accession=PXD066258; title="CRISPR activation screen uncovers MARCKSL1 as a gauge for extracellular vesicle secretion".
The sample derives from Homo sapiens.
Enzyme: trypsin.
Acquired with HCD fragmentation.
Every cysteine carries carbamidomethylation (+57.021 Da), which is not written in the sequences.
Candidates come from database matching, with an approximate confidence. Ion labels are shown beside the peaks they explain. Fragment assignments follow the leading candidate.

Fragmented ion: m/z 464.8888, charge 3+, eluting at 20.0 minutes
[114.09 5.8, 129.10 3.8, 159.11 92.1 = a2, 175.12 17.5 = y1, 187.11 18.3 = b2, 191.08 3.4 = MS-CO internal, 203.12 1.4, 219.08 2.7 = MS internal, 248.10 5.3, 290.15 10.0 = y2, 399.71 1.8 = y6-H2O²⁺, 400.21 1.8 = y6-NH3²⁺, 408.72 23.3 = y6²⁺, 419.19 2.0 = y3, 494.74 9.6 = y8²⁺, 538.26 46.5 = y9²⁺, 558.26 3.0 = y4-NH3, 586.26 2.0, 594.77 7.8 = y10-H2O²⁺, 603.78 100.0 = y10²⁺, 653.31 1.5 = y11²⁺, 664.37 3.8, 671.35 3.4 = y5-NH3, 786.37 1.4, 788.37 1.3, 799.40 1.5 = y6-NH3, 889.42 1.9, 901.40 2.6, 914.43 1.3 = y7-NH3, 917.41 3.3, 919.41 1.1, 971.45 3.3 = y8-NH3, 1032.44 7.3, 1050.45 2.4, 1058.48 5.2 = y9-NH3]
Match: SVMSGDQLREDR (99%)
Error: -1.3 ppm
Explained intensity: 89%
Source protein: GTPase-activating protein and VPS9 domain-containing protein 1 (GAPVD1, Q14C86)
Protein's organism: Homo sapiens
Order taken from the database: G5-D6, Q7-R9